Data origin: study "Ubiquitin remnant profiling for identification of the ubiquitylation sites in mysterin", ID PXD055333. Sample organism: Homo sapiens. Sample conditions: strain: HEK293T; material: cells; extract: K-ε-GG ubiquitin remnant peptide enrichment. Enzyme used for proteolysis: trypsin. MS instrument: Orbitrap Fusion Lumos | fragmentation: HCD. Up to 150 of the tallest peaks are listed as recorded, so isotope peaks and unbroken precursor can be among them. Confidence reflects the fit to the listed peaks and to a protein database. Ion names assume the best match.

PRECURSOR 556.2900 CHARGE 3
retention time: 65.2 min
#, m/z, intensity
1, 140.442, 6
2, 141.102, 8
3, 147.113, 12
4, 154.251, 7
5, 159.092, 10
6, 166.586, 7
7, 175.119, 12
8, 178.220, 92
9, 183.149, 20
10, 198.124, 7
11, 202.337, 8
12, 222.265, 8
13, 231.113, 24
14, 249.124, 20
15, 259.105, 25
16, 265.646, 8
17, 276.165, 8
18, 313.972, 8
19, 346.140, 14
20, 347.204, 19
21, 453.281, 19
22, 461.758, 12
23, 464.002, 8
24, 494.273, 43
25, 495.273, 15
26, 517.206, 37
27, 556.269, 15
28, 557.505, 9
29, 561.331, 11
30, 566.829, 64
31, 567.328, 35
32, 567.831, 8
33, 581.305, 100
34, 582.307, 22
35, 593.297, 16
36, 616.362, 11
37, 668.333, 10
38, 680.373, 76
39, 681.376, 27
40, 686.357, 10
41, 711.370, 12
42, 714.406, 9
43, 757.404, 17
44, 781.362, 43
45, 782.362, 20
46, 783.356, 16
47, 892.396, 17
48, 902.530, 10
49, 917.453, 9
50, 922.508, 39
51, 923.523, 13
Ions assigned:
mz,ion
175.119,y1
276.165,y2
347.204,y3
494.273,y4
581.305,y5
680.373,y6
922.508,y7
461.758,y7(2+)
566.829,y9(2+)
259.105,b2-H2O
346.140,b3-H2O
517.206,b5-H2O
249.124,a2
453.281,int(PIK(+114.04))
567.328,int(NPIK(+114.04))
495.273,y4+i
582.307,y5+i
681.376,y6+i
Candidates:
  EFSGNPIK(+114.04)VSFATR (firm)
Modified residues: a diglycine remnant of ubiquitin on K8
Molecular formula: C74H115N21O23
Explained intensity: 55%
Backbone bonds with an ion: 8 of 13
Taxon: Homo sapiens